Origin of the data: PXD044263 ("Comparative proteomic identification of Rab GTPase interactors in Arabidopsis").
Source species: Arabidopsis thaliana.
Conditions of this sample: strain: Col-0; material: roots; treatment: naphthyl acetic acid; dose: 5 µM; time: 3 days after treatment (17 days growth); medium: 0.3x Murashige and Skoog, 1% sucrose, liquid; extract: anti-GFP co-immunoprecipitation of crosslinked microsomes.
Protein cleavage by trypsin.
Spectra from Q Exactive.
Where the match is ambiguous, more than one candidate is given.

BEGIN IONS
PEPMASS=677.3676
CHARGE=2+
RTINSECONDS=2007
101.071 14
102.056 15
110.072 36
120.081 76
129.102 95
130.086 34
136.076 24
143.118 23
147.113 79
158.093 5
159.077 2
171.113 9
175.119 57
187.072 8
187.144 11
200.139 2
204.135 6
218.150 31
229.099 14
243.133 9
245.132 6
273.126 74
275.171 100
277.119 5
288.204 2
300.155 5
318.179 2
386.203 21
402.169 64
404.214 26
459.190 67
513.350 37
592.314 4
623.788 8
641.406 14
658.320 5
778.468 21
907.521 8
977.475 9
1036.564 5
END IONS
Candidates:
1) GLFEEHQPLKR 99%
Modifications: none
Formula: C61H96N18O17
Theoretical neutral mass: 1352.7201 Da
Error: +0.4 ppm
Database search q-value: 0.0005
Assigned peaks: 101.07 = Q immonium; 102.06 = E immonium; 110.07 = H immonium; 120.08 = F immonium; 143.12 = a(2); 158.09 = y(1)-NH3; 171.11 = b(2); 175.12 = y(1); 318.18 = b(3); 513.35 = y(4); 592.31 = y(9)++; 641.41 = y(5); 778.47 = y(6); 907.52 = y(7); 1036.56 = y(8)